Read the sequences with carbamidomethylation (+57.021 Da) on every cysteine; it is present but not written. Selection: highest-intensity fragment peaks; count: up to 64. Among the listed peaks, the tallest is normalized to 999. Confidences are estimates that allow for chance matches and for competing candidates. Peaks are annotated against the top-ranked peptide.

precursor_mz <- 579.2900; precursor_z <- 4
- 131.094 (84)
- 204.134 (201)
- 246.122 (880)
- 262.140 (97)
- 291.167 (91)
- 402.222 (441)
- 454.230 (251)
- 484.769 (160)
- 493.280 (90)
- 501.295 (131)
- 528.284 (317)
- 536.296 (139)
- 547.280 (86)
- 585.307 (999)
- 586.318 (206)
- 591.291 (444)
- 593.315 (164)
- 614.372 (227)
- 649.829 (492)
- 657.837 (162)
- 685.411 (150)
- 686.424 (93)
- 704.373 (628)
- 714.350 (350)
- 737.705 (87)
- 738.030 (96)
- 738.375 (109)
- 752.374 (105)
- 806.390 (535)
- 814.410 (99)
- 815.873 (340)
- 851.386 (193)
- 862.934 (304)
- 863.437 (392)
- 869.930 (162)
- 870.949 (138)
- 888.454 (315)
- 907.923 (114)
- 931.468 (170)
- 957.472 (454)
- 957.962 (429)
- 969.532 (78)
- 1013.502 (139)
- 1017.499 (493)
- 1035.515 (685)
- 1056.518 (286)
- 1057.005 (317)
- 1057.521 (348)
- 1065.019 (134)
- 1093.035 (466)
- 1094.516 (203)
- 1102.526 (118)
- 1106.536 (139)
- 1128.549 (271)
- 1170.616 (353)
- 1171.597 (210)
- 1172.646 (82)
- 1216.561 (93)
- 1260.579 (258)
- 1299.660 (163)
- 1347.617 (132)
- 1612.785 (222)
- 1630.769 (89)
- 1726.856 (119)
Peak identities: z1 131.094, c2 204.134, z2 246.122, y2 262.140, c3 291.167, z3 402.222, c4 454.230, z9(2+) 484.769, z4 501.295, z10(2+) 528.284, z11(2+) 585.307, c5 591.291, z5 614.372, z12(2+) 649.829, z6 685.411, z6+1 686.424, c6 704.373, z13(2+) 714.350, z20(3+) 737.705, z15(2+) 806.390, c15(2+) 815.873, c16(2+) 851.386, z16(2+) 862.934, z16(2+)+i 863.437, c8 888.454, c17(2+) 907.923, z17(2+) 931.468, c18(2+) 957.472, z9+1 969.532, c9 1017.499, c19(2+) 1035.515, z19(2+) 1056.518, c20(2+) 1093.035, z11+1 1170.616, c11 1260.579, z12+1 1299.660, c12 1347.617, z15+1 1612.785
Ranking:
1. SVSYHLSPEENSAPDALVRDK (confidence 0.99)
Modified residues: none
Molecular formula: C99H156N28O36
Precursor error: +3.1 ppm
Backbone bonds with an ion: 17 of 20
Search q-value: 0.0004
Residues the ladder does not order: S7-P8, A13-D15

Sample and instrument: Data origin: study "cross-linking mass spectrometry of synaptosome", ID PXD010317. The sample is from Mus musculus. The sample: run type: fraction series; strain: C57BL/6; material: cerebellum; extract: synaptosome fraction; treatment: DSSO cross-linking; fraction: SCX fraction 17. Proteins were cut into peptides with trypsin. Spectra were recorded on LTQ Orbitrap Elite using ETD fragmentation.